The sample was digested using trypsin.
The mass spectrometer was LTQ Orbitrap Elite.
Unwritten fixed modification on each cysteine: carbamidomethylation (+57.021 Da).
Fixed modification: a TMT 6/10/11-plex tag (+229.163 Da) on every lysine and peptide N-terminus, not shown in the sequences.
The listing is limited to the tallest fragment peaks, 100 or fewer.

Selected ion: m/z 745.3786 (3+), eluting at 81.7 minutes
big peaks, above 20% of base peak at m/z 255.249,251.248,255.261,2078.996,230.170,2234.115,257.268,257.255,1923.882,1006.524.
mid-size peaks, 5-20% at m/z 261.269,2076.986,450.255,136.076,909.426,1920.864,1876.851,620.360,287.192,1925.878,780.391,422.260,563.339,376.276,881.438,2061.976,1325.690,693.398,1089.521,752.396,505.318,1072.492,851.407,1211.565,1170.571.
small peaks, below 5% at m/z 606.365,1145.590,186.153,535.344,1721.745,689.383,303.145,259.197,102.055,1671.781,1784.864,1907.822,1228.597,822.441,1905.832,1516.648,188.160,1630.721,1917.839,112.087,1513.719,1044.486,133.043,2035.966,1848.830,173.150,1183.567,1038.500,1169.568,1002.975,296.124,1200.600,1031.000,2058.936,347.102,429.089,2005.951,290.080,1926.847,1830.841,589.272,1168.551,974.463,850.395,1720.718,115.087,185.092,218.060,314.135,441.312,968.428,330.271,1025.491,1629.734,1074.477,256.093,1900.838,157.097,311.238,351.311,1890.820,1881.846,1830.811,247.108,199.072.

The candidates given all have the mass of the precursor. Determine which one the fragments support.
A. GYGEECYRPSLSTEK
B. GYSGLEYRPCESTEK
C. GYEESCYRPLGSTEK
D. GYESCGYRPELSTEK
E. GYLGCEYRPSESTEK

Option E.

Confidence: confident
Labelled peaks: 102.055 [imm(E)], 112.087 [imm(R-17)], 133.043 [imm(C(cam))], 136.076 [imm(Y)], 230.170 [whole tag], 259.197 [a1], 287.192 [b1], 296.124 [int. PSE-18], 314.135 [int. PSE], 347.102 [int. GCE], 376.276 [y1], 422.260 [a2], 450.255 [b2], 505.318 [y2], 535.344 [a3], 563.339 [b3], 606.365 [y3], 620.360 [b4], 693.398 [y4], 752.396 [a5], 780.391 [b5], 822.441 [y5], 881.438 [a6], 909.426 [b6], 974.463 [y14^2], 1006.524 [y7], 1072.492 [b7], 1145.590 [y8-17], 1200.600 [a8], 1211.565 [b8-17], 1228.597 [b8], 1325.690 [y9], 1671.781 [y12], 1784.864 [y13], 2234.115 [parent]